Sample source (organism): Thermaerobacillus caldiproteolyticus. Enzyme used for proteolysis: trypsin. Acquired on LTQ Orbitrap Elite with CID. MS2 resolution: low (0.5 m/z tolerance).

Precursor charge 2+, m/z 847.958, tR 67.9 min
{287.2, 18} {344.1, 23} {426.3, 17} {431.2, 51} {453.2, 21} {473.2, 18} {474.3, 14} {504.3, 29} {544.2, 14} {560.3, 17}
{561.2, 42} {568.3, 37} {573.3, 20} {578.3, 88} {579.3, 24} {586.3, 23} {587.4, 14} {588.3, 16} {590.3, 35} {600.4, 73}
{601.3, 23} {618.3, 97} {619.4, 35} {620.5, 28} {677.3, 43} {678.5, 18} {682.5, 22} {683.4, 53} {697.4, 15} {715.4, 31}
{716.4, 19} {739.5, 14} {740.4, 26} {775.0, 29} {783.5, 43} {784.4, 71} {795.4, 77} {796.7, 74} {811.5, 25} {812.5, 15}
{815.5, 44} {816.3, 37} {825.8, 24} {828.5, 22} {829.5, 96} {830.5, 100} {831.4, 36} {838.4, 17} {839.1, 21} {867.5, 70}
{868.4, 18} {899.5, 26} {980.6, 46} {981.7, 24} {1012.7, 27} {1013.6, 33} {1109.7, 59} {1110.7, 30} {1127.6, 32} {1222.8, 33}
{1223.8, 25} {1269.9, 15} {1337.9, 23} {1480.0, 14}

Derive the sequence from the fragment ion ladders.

A neutral mass of 1693.901 Da follows from the precursor at m/z 847.958 with charge 2+.

The y series goes from the C-terminus, and its starting value is water plus a proton (19.018):
y? 426.3: +407.3 = unidentified residues
y? 568.3: +142.0 = a mass that would fit A + A
y? 683.4: +115.1 = D
y? 796.7: +113.3 = L/I
y? 867.5: +70.8 = A
y? 980.6: +113.1 = L/I
y? 1109.7: +129.1 = E
y? 1222.8: +113.1 = L/I
y? 1337.9: +115.1 = D
y? 1480.0: +142.1 = a mass that would fit A + A
Final y -> MH+: 214.9 = possibly K/Q + S, or N + T (order not shown)

b series (read from the N-terminus; start 1.007, a proton):
b? 287.2: +286.2 = unidentified residues
b? 473.2: +186.0 = possibly W, or A + D, or E + G, or S + V (order not shown)
b? 586.3: +113.1 = L/I
b? 715.4: +129.1 = E
b? 828.5: +113.1 = L/I
b? 899.5: +71.0 = A
b? 1012.7: +113.2 = L/I
b? 1127.6: +114.9 = D

The complement of y 1480.0 lies 71.3 from b 287.2: A
The complement of y 1337.9 lies 70.8 from b 287.2: A

Sequence with mass gaps: {214.9}AADLELALD{142.0}{407.3}. L = Leu or Ile.

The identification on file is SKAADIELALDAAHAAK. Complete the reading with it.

The gap of 214.9 is SK, calculated 215.127.
The gap of 142.0 is AA, calculated 142.074.
The gap of 407.3 is HAAK, calculated 407.228.
Whole peptide: calculated 1693.900 Da, measured 1693.901.

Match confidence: 0.99
Annotation: {"y8": 796.7, "y9": 867.5, "y11": 1109.7, "y7": 683.4, "y10": 980.6, "y6": 568.3, "y12": 1222.8, "b11": 1127.6, "b7": 715.4, "y11 isotope": 1110.7, "b16^2+": 775.0, "b10": 1012.7, "y15^2+": 740.4, "b9": 899.5, "y12 isotope": 1223.8, "b8-NH3": 811.5, "y10 isotope": 981.7, "y13": 1337.9, "b6": 586.3, "b8": 828.5, "precursor-H2O^2+": 839.1, "b7 isotope": 716.4, "b3": 287.2, "y9 isotope": 868.4, "b5": 473.2, "y4": 426.3, "b7-H2O": 697.4, "b8-NH3 isotope": 812.5, "b15^2+": 739.5, "y15": 1480.0}